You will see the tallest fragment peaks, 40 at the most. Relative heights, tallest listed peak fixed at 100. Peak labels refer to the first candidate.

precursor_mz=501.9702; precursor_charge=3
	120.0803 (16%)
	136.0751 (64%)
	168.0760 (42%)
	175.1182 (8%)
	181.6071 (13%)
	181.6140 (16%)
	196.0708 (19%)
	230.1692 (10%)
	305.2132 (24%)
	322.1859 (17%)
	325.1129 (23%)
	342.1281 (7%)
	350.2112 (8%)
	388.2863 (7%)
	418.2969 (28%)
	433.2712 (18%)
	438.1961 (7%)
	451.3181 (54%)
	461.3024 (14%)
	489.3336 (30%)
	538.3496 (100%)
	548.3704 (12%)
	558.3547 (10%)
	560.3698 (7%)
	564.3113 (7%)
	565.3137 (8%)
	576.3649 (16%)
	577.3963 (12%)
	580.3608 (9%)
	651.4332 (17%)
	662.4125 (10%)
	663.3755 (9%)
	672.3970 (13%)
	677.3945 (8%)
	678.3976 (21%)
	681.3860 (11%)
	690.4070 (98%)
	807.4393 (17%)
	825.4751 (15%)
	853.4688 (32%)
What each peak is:
Y immonium 136.0751
tag ion 305.2132
b_1 418.2969
y_1 451.3181
b_2 489.3336
y_2 538.3496
a_3 548.3704
b_3-H2O 558.3547
b_3 576.3649
y_3 651.4332
a_4 662.4125
b_4-H2O 672.3970
b_4 690.4070
a_5 825.4751
b_5 853.4688
Proposed peptide: [+304.2071]-LASNYISK[+304.2071]
Posterior probability: 0.99
Runners-up: none
Modified residues: a TMTpro tag on the N-terminus and a TMTpro tag on K8
Calculated mass: 1502.8954 Da
Bonds covered: 7 of 7
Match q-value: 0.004
From protein: Acyl-coenzyme A thioesterase MBLAC2 (MBLAC2, Q68D91)
Species: Homo sapiens
Order not fixed by the main ion series: none

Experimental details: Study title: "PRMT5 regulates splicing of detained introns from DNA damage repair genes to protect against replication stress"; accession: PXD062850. The sample under study is from Homo sapiens. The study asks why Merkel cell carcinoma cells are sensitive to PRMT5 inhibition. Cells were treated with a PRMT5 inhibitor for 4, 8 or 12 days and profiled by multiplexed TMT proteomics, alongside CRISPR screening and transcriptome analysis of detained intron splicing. Recorded for this sample: material: Merkel cell carcinoma cells. Cleavage enzyme: trypsin. The instrument was Orbitrap Eclipse, and the fragmentation method was HCD.